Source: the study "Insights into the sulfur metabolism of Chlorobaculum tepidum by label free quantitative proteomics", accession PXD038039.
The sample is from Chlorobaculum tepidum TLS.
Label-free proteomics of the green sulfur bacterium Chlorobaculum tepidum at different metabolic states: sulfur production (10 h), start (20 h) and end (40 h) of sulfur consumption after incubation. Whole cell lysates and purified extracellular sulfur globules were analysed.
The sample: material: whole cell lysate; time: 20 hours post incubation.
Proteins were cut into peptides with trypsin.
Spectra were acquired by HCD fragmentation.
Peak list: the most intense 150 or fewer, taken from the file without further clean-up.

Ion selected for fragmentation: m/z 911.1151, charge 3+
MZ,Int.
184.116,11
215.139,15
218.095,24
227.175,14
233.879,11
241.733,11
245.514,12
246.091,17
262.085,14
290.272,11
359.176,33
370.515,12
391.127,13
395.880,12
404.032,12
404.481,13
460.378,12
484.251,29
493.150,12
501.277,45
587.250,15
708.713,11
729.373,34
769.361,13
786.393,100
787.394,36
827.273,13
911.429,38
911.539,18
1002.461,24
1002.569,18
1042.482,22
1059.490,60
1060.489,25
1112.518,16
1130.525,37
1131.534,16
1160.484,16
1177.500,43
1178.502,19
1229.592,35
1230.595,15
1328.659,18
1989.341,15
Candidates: {"NMITGAAQM[Oxidation]DGAILVVAGTDGPMPQTR": 0.65, "NM[Oxidation]ITGAAQMDGAILVVAGTDGPMPQTR": 0.20}
Protein match: Elongation factor Tu (tuf, Q8KAH0)
Residues: 91-117
Measured neutral mass: 2730.323 Da
Fragment assignments, taking the likeliest candidate: internal IT = 215.139 | a2 = 218.095 | internal IL = 227.175 | b2 = 246.091 | b3 = 359.176 | internal QM[Oxidation]D = 391.127 | y4-NH3 = 484.251 | y4 = 501.277 | y6 = 729.373 | b8-H2O = 769.361 | y7 = 786.393 | y7 isotope = 787.394 | y9 = 1002.461 | y10 = 1059.490 | y10 isotope = 1060.489 | y11-H2O = 1112.518 | y11 = 1130.525 | y11 isotope = 1131.534 | b12-NH3 = 1160.484 | b12 = 1177.500 | b12 isotope = 1178.502 | y12 = 1229.592 | y12 isotope = 1230.595 | y13 = 1328.659